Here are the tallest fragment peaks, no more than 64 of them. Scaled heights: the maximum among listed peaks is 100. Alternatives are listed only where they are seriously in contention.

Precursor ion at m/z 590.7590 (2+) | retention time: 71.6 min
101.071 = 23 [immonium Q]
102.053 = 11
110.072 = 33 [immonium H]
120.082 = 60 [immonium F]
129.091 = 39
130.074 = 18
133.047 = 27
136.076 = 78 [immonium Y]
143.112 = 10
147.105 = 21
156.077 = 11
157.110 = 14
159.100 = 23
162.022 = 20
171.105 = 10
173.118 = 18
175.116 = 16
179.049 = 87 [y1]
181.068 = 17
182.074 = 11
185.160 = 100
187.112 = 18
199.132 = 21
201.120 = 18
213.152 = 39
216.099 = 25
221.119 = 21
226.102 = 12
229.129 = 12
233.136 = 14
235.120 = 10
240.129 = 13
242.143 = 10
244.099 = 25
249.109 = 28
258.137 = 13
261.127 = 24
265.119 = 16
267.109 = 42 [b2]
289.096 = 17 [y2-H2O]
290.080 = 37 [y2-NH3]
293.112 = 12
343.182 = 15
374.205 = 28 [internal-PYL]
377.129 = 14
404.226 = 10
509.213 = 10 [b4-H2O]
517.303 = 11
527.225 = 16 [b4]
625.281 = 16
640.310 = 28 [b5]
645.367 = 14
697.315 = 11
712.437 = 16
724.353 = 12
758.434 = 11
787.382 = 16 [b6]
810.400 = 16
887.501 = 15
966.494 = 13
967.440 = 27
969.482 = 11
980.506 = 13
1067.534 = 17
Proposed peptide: EHPYLFSQC(+57.02)
Confidence: 0.98
Formula: C53H73N13O16S; Theoretical neutral mass: 1179.5019 Da; Share of listed intensity explained: 34%; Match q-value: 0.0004; Taxon: Homo sapiens; Measured neutral mass: 1179.503 Da; Termini: one end was not made by the enzyme; Residues whose order the peaks leave open: E1-H2, P3-Y4, S7-Q8

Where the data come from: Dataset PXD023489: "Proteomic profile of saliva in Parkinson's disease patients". Organism of origin: Homo sapiens. Recorded for this sample: material: saliva. enzyme=trypsin. Source instrument: Q Exactive.